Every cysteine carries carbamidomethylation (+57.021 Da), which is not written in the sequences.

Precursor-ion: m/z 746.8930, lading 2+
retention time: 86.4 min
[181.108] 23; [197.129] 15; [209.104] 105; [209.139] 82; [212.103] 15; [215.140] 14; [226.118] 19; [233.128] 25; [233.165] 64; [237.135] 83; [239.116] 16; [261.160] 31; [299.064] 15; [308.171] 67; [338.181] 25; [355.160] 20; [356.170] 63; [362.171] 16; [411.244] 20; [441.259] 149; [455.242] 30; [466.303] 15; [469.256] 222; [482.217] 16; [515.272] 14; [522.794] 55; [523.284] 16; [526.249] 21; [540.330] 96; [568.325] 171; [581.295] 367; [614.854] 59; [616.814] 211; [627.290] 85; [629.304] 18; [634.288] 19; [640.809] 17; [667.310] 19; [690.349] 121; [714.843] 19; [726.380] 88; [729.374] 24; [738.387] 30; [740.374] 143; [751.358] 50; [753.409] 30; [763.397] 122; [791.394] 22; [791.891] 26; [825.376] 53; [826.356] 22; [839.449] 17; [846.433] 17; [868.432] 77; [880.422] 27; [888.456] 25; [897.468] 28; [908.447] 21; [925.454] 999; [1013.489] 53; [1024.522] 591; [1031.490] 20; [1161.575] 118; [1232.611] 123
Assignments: 925.454 = y(8), 1024.522 = y(9), 581.295 = y(10) 2+, 469.256 = b(4), 616.814 = y(11) 2+, 568.325 = b(5), 441.259 = a(4), 740.374 = y(6), 1232.611 = y(11), 690.349 = y(12) 2+, 1161.575 = y(10), 209.104 = internal-AH, 540.330 = a(5), 627.290 = y(5), 237.135 = internal-HV, 209.139 = internal-HV-CO, 868.432 = y(7), 308.171 = internal-AHV, 233.165 = a(2), 356.170 = internal-FAH, 261.160 = b(2), 753.409 = b(7), 455.242 = internal-FAHV, 338.181 = y(2), 181.108 = internal-AH-CO, 526.249 = y(4), 197.129 = internal-LT-H2O, 215.140 = internal-LT
Suggested sequence: IFAHVGQLTGMYR (confidence 0.99)
Modifications: none; Chemical formula: C68H105N19O17S; Precursor mass error: +3.9 ppm; Explained intensity: 80%; Bonds covered: 10 of 12; Taxon: Homo sapiens; Observed mass: 1491.771 Da

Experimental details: Taxonomy: Homo sapiens. Recorded for this sample: run type: fraction series; material: cell lysate tryptic digest; method: 2D SCX-RP UHPLC-MS/MS, long gradients; fraction: SCX 500 mM salt step. Fragment ions were generated by HCD.